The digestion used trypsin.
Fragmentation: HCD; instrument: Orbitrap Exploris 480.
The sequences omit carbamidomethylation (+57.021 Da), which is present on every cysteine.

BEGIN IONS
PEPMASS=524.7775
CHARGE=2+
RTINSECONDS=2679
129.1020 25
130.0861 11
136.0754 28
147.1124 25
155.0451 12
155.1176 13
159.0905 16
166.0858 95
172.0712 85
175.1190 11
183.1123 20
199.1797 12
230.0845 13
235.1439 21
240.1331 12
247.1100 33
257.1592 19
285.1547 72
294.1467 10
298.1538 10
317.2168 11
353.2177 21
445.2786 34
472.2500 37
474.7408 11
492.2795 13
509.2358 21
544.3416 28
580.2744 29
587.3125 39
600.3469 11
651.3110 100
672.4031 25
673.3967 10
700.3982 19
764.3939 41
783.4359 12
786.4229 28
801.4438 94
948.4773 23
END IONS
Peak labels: y1 at 147.1124, y2 at 294.1467, y4 at 509.2358, y5 at 580.2744, y6 at 651.3110, y7 at 764.3939, b2 at 172.0712, b3 at 285.1547, y1-H2O at 129.1020, y1-NH3 at 130.0861, y6-CH4SO at 587.3125, y7-CH4SO at 700.3982, b2-NH3 at 155.0451, a3 at 257.1592
Candidate peptides:
  GNLIAASQM[Oxidation]K, 0.99
Modifications: oxidation on M9
Theoretical neutral mass: 1047.5383 Da
Error: +2.1 ppm
Explained intensity: 44%
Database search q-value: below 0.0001
Residues whose order the peaks leave open: G1-N2, S7-Q8
Looks chimeric with: VM[Oxidation]EQVGAGIK/2 at m/z 524.28, with b2 at 247.1100, y3 at 317.2168, y5 at 445.2786, y6 at 544.3416, y7 at 672.4031, y8 at 801.4438, y9 at 948.4773